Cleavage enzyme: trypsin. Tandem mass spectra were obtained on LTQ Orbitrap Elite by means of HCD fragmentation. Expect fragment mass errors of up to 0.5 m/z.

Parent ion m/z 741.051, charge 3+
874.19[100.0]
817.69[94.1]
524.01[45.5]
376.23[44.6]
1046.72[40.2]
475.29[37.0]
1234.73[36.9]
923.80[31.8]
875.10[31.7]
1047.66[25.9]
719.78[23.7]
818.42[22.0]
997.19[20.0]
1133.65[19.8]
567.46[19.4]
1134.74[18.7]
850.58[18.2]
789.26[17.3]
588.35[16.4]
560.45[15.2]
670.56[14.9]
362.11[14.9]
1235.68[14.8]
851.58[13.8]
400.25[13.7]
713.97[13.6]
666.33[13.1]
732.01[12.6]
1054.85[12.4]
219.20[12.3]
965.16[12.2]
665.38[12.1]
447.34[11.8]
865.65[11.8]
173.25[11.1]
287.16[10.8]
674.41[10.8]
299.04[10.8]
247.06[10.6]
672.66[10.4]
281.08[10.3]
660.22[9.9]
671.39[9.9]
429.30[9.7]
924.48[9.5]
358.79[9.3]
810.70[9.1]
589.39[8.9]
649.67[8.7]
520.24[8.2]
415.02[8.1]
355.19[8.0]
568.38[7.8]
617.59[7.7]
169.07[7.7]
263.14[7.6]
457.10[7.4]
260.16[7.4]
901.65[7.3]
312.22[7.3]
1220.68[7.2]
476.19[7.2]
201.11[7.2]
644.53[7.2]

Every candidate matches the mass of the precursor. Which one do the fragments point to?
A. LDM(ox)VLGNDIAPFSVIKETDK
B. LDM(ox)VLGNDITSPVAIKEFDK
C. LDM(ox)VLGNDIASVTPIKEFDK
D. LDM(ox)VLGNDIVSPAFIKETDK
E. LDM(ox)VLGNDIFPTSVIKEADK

Option B.

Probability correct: 0.99
Fragment assignments: 666.33 -> y5+; 850.58 -> y7+; 1046.72 -> y9+; 524.01 -> y9++; 1133.65 -> y10+; 567.46 -> y10++; 1234.73 -> y11+; 674.41 -> y12++; 732.01 -> y13++; 789.26 -> y14++; 817.69 -> y15++; 874.19 -> y16++; 923.80 -> y17++; 997.19 -> y18++; 1054.85 -> y19++; 376.23 -> b3+; 475.29 -> b4+; 201.11 -> a2+; 588.35 -> b5+ or b11++; 665.38 -> y18+++ or y12-H2O++; 476.19 -> b4+ isotope; 1047.66 -> y9+ isotope; 1235.68 -> y11+ isotope